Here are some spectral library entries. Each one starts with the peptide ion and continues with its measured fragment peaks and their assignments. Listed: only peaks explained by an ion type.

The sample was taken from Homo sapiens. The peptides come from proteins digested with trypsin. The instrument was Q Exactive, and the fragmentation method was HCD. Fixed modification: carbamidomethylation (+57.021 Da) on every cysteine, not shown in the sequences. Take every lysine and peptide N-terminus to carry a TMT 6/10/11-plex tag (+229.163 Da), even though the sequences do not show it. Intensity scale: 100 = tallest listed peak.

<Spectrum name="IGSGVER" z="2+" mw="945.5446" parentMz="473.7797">
<peaks>
<pt mz="175.119" height="100" label="y1"/>
<pt mz="544.329" height="83" label="b4"/>
<pt mz="230.170" height="80" label="tag ion"/>
<pt mz="643.397" height="38" label="b5"/>
<pt mz="615.403" height="37" label="a5"/>
<pt mz="604.305" height="36" label="y6"/>
<pt mz="343.254" height="26" label="b1"/>
<pt mz="158.092" height="23" label="y1-NH3"/>
<pt mz="772.448" height="17" label="b6"/>
<pt mz="315.260" height="16" label="a1"/>
<pt mz="287.135" height="15" label="y2-NH3"/>
<pt mz="744.446" height="11" label="a6"/>
<pt mz="487.307" height="11" label="b3"/>
<pt mz="226.119" height="8" label="int(SGV-H2O)"/>
<pt mz="400.276" height="7" label="b2"/>
<pt mz="587.278" height="6" label="y6-NH3"/>
<pt mz="516.334" height="6" label="a4"/>
<pt mz="547.284" height="6" label="y5"/>
<pt mz="464.774" height="5" label="parent-H2O 2+"/>
<pt mz="460.253" height="3" label="y4"/>
<pt mz="229.118" height="3" label="int(VE)"/>
<pt mz="459.311" height="3" label="a3"/>
<pt mz="526.319" height="3" label="b4-H2O"/>
<pt mz="301.151" height="2" label="int(GSGV)"/>
<pt mz="304.161" height="2" label="y2"/>
<pt mz="586.292" height="2" label="y6-H2O"/>
<pt mz="244.129" height="2" label="int(SGV)"/>
</peaks>
</Spectrum>
ID confidence: confident

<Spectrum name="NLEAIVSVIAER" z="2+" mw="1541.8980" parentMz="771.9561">
<peaks>
<pt mz="230.170" height="100" label="tag ion"/>
<pt mz="657.376" height="83" label="b4"/>
<pt mz="175.119" height="81" label="y1"/>
<pt mz="344.213" height="80" label="b1"/>
<pt mz="586.339" height="63" label="b3"/>
<pt mz="957.572" height="61" label="y9"/>
<pt mz="1086.614" height="34" label="y10"/>
<pt mz="869.532" height="34" label="b6"/>
<pt mz="938.550" height="33" label="b7-H2O"/>
<pt mz="457.297" height="32" label="b2"/>
<pt mz="1199.699" height="32" label="y11"/>
<pt mz="956.561" height="27" label="b7"/>
<pt mz="1037.619" height="26" label="b8-H2O"/>
<pt mz="316.218" height="26" label="a1"/>
<pt mz="429.302" height="25" label="a2"/>
<pt mz="886.539" height="20" label="y8"/>
<pt mz="358.172" height="18" label="y3-NH3"/>
<pt mz="763.444" height="16" label="parent-NH3 2+"/>
<pt mz="201.087" height="13" label="int(EA)"/>
<pt mz="314.171" height="13" label="int(LEA)"/>
<pt mz="488.282" height="12" label="y4"/>
<pt mz="375.199" height="10" label="y3"/>
<pt mz="287.135" height="10" label="y2-NH3"/>
<pt mz="1168.713" height="10" label="b9"/>
<pt mz="629.381" height="10" label="a4"/>
<pt mz="674.380" height="10" label="y6"/>
<pt mz="158.092" height="10" label="y1-NH3"/>
<pt mz="558.346" height="6" label="a3"/>
<pt mz="1068.608" height="5" label="y10-H2O"/>
<pt mz="1055.630" height="5" label="b8"/>
<pt mz="304.162" height="5" label="y2"/>
<pt mz="185.128" height="4" label="int(AI)"/>
<pt mz="187.108" height="4" label="int(VS)"/>
</peaks>
</Spectrum>
ID confidence: confident